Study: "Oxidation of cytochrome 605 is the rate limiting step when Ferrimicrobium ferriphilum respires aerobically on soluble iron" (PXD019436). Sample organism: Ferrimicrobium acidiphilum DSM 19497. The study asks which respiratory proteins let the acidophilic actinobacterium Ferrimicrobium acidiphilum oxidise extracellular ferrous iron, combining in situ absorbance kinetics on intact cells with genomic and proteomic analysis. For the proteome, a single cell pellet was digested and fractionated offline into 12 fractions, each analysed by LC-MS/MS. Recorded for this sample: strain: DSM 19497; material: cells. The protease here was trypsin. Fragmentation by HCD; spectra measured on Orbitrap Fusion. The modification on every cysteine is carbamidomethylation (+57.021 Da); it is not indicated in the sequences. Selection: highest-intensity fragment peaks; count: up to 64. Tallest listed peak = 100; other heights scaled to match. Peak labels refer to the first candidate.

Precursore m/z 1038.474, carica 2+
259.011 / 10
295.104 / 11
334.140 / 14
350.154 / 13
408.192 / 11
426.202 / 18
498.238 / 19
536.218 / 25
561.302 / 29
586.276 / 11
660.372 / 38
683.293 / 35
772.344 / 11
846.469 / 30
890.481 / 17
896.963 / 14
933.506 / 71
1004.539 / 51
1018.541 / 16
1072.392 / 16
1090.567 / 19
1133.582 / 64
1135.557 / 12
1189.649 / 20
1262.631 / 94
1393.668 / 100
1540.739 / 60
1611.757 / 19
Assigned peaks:
561.302	y5
660.372	y6
846.469	y8
933.506	y9
1004.539	y10
1133.582	y11
1262.631	y12
1393.668	y13
1540.739	y14
1611.757	y15
350.154	b3
536.218	b5
683.293	b6
334.140	internal AFD
Call: MAFDAFMEEASSVVTGEVR
Probability correct: 99%
Alternatives: n/a
Modified residues: none; Matched intensity: 76%; From protein: Argininosuccinate synthase (argG, A0A0D8FSV4); Protein's organism: Ferrimicrobium acidiphilum; Precursor neutral mass: 2074.933 Da; Order not fixed by the main ion series: M1-F3, S12-V13, T15-R19